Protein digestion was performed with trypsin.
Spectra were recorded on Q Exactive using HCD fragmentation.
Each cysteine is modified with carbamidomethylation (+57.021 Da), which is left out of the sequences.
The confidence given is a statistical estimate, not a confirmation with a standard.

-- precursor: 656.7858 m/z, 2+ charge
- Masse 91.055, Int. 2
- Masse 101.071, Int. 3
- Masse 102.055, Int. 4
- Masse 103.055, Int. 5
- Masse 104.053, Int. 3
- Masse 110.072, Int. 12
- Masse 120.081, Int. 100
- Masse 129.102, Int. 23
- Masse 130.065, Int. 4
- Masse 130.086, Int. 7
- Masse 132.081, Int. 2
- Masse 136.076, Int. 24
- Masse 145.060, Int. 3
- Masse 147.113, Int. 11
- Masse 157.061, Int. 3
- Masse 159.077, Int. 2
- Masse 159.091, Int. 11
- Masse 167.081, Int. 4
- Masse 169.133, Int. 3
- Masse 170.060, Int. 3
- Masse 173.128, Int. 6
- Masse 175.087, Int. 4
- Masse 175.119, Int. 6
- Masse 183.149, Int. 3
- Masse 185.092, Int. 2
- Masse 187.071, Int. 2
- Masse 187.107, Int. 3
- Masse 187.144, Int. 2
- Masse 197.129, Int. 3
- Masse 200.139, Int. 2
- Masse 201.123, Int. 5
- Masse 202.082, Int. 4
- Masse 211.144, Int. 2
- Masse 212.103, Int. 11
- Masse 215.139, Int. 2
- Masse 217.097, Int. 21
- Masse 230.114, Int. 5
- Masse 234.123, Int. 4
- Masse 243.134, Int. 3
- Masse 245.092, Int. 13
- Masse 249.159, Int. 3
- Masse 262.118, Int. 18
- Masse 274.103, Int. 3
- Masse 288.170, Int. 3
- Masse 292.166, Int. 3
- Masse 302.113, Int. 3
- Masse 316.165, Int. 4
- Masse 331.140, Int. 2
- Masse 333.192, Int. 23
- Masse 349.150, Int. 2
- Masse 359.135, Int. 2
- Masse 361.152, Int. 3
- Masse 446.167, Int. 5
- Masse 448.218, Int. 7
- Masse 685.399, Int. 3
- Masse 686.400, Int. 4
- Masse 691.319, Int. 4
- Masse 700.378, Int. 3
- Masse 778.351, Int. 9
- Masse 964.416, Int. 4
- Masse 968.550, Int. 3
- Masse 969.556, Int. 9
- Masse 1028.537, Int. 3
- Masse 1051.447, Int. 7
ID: FNSGESGWDWK [99%]
Modified residues: none
Elemental formula: C60H77N15O19
Calculated monoisotopic mass: 1311.5520 Da
Explained intensity: 60%
Bonds covered: 7 of 10
Peak labels:
102.055: imm(E)
120.081: imm(F)
129.102: y1-H2O
130.086: y1-NH3
145.060: internal SG
147.113: y1
159.077: internal GE-CO
159.091: imm(W)
187.071: internal GE
202.082: internal NS
234.123: a2
245.092: b2-NH3
262.118: b2
274.103: internal SGE
302.113: internal WD
316.165: y2-NH3
331.140: b3-H2O
333.192: y2
349.150: b3
359.135: internal GWD
446.167: internal SGWD
448.218: y3
691.319: y5
778.351: y6
964.416: y8
1051.447: y9